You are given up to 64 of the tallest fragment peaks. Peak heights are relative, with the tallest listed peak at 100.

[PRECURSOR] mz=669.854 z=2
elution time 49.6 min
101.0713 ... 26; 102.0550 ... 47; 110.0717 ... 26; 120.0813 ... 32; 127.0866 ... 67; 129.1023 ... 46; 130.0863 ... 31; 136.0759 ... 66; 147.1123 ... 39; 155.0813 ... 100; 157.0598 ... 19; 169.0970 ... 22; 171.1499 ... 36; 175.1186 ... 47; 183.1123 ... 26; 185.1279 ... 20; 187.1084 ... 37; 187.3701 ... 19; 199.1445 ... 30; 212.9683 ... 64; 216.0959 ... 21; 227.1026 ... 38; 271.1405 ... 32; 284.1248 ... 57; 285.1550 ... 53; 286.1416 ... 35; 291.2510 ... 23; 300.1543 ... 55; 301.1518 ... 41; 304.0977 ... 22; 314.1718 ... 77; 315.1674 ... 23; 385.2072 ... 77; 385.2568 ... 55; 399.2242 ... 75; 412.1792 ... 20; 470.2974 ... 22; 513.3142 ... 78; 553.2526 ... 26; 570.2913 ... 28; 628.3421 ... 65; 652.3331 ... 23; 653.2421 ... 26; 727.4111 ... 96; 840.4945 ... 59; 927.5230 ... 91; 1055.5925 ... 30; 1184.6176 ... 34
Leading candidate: GPEQSLVDQPLR
Reliability: almost certain, 99%
Modified residues: none
Theoretical neutral mass: 1337.6939 Da
Cleavages seen: 9 of 11
Source protein: Formimidoyltransferase-cyclodeaminase (FTCD, A0A3Q1MBB6)
Location: 414-425
Organism: Bos taurus
Termini: one end was not made by the enzyme
Stretches of unproven order: G1-P2, P10-L11
Fragment matches:
101.07  Q immonium
102.06  E immonium
127.09  a2
155.08  b2
175.12  y1
284.12  b3
385.26  y3
412.18  b4
513.31  y4
628.34  y5
727.41  y6
840.49  y7
927.52  y8
1055.59  y9
1184.62  y10

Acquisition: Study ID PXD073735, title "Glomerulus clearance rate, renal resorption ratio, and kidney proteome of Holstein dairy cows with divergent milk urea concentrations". This one is from Bos taurus. The sample: strain: German Holstein; material: kidney cortex and medulla; medium: total mixed ration, 15% crude protein. The digestion used trypsin. The peptides were measured on Q Exactive HF.